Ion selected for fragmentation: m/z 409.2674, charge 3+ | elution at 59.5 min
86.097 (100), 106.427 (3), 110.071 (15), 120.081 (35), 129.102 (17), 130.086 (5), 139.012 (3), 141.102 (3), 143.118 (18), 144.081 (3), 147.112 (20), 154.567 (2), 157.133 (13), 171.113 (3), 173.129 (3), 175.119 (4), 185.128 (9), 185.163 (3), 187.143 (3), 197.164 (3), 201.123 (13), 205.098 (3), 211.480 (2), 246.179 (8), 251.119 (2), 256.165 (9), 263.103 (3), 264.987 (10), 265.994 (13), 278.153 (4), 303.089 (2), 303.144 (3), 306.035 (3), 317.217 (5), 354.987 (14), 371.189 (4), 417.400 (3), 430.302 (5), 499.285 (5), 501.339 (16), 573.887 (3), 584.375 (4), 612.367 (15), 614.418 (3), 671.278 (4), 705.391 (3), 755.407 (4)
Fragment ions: 147.112 y1 +K, 246.179 y2 +V, 317.217 y3 +A, 430.302 y4 +L, 501.339 y5 +A, 614.418 y6 +I, 499.285 b5, 612.367 b6 +L, 129.102 y1-H2O, 130.086 y1-NH3, 584.375 a6, 143.118 internal-GL-CO, 157.133 internal-IA-CO, 171.113 internal-GL, 185.128 internal-IA, 256.165 internal-ALA, 371.189 internal-IAEG, 86.097 imm L/I
Peptide: KIAEGLIALAVK
Confidence: very high, 99%
Next best: none found
PTMs: none | Calculated mass: 1224.7806 Da | Bond coverage: 7 of 11 | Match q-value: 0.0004 | Precursor neutral mass: 1224.780 Da | Order taken from the database: K1-G5

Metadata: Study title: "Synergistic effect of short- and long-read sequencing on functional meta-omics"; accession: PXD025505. Sample conditions: organism: human gut metagenome; material: feces; clinical group: healthy; extract: protein fraction from sequential DNA/RNA/protein extraction, in-gel tryptic digest. The protein sample was treated with trypsin for digestion. Acquisition was done on Q Exactive HF.